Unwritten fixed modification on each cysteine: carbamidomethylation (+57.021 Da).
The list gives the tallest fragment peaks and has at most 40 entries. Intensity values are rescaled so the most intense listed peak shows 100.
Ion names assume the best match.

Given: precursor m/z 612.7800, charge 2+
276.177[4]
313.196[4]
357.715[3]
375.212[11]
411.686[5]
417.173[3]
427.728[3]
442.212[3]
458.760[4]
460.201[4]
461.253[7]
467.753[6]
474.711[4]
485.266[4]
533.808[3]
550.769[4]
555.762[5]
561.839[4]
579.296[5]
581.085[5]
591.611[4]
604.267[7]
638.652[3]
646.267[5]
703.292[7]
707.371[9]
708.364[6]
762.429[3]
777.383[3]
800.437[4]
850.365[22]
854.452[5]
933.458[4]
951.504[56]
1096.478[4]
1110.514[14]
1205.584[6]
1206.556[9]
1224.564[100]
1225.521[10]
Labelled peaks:
ion	m/z
y3 +PMK	375.212
y5 +GF	579.296
y6 +Q	707.371
y9 +CDK	1110.514
y9^2	555.762
b6	646.267
b7 +G	703.292
b8 +F	850.365
y8-NH3	933.458
b8-NH3^2	417.173
prec-NH3^2	604.267
prec	1224.564
internal-KQGF	461.253
Top candidate: GGCDKQGFPMK (very likely)
Formula: C51H81N15O16S2
Calculated mass: 1223.5427 Da
Error: +2.2 ppm
Share of listed intensity explained: 54%
Cleavages seen: 5 of 10

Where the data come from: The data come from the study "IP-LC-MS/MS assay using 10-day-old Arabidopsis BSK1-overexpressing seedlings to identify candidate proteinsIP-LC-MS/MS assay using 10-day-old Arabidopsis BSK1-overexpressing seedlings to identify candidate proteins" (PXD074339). The sample was taken from Arabidopsis thaliana. Sample details: material: seedlings; time: 10 days; extract: anti-GFP immunoprecipitation. The proteins were cleaved with trypsin. Fragmentation: CID; instrument: timsTOF Pro.